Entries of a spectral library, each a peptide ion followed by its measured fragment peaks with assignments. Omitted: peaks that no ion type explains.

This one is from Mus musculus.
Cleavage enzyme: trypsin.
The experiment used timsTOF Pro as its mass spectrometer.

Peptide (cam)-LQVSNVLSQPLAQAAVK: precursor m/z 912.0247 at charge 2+
246.180 31 y2
398.238 61 b3
467.256 101 b4-H2O
485.267 81 b4
552.314 43 internal-PLAQAA
581.299 151 b5-H2O
587.349 62 y6
599.312 146 b5
681.348 128 b6-NH3
698.379 999 b6
700.431 95 y7
797.484 450 y8
811.463 117 b7
880.488 99 b8-H2O
925.550 124 y9
995.561 36 y10-NH3
1008.543 81 b9-H2O
1012.581 445 y10
1125.674 386 y11
1224.730 40 y12
1425.807 42 y14
1524.870 31 y15
1652.916 107 y16
1823.032 440 parent
Confidence: very likely

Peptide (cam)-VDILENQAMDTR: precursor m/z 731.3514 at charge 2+
272.122 779 b2
276.163 178 y2
385.205 363 b3
522.232 202 y4
593.272 306 y5
627.332 212 b5
721.323 213 y6
835.369 999 y7
946.397 213 y8-H2O
964.406 815 y8
1077.498 586 y9
1190.574 499 y10
1305.624 137 y11
Confidence: very likely

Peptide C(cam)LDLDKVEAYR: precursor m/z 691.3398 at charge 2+
371.134 24 b3-H2O
389.149 41 b3
409.217 24 y3
440.721 37 y7 2+
497.268 44 y8 2+
521.241 17 y4-NH3
538.264 49 y4
617.256 18 b5
637.330 103 y5
682.334 22 parent-H2O 2+
682.826 95 parent-NH3 2+
727.345 21 b6-H2O
765.428 58 y6
827.399 60 b7-NH3
863.413 35 y7-NH3
880.448 227 y7
993.526 138 y8
1091.545 26 y9-NH3
1108.552 270 y9
1381.677 999 parent
Confidence: near certain